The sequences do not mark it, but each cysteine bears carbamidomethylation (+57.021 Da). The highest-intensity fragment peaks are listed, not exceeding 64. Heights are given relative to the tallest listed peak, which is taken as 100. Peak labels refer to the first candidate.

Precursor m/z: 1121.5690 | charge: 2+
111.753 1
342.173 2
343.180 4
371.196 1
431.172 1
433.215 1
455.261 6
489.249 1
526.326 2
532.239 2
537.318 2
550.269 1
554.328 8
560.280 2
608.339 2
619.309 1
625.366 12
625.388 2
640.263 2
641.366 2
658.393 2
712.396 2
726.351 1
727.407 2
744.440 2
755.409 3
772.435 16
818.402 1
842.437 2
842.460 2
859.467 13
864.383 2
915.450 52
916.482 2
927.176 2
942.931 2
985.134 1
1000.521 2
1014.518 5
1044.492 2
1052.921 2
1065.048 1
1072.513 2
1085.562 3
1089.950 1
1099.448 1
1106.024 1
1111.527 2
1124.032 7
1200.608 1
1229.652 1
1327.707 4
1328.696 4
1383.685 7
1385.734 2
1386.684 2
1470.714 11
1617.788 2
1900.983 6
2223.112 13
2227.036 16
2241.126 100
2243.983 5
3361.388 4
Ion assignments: b3 at 342.173; b4 at 455.261; b5 at 554.328; b6-NH3 at 608.339; b6 at 625.366; a7 at 744.440; b7-NH3 at 755.409; b7 at 772.435; y7 at 818.402; b8-NH3 at 842.437; b8 at 859.467; y8 at 915.450; y19^2+ at 1000.521; y9 at 1014.518; y10 at 1085.562; b13 at 1327.707; y13 at 1383.685; y14 at 1470.714; y15 at 1617.788; y18 at 1900.983
Leading candidate: NQVLVAFSPSNAVPGEENTLR (0.99)
Mods: none
Formula: C97H156N28O33
Calculated monoisotopic mass: 2241.1390 Da
Error: -6.9 ppm
Intensity explained: 43%
Bonds covered: 11 of 20
Residues the ladder does not order: N1-Q2, P9-N11, G15-R21

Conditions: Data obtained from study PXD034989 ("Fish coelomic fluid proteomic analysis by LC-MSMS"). The protease here was trypsin. Instrument of acquisition: timsTOF Pro.